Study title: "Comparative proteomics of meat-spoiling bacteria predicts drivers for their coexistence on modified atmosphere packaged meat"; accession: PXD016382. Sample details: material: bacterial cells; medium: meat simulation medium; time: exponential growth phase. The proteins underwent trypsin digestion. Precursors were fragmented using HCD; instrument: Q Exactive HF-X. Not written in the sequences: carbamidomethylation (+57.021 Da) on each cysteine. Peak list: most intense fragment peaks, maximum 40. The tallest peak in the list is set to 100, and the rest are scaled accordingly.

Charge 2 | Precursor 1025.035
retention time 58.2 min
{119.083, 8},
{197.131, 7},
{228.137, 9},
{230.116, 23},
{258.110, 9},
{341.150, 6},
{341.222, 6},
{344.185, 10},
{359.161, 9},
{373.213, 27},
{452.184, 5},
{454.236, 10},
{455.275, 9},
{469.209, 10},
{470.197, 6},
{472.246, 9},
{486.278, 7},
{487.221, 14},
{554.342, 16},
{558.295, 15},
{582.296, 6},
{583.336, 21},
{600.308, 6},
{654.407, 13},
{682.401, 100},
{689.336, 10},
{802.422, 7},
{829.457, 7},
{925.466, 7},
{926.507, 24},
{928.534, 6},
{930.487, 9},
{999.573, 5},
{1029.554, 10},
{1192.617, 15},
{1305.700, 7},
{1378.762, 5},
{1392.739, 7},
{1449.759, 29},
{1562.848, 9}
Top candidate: TQEGAIGSLYVQLMGQPEK
Assignment confidence: near certain
Lower-ranked matches: -
Matched intensity: 48% | Protein match: Methionine ABC transporter ATP-binding protein (RAK27_00455, A0AAW9K012) | Protein positions: 303-321 | Protein's organism: Carnobacterium maltaromaticum | Residues whose order the peaks leave open: T1-Q2, G4-A5, G15-Q16, P17-K19
Matched peaks: internal-VQ at 228.14, b2 at 230.12, internal-QE at 258.11, b3-H2O at 341.15, internal-VQL at 341.22, b3 at 359.16, y3 at 373.21, b5-H2O at 469.21, b5-NH3 at 470.20, b5 at 487.22, y5 at 558.30, b6-H2O at 582.30, b6 at 600.31, y6 at 689.34, y7 at 802.42, y8 at 930.49, y9 at 1029.55, y10 at 1192.62, y11 at 1305.70, y12 at 1392.74, y13 at 1449.76, y14 at 1562.85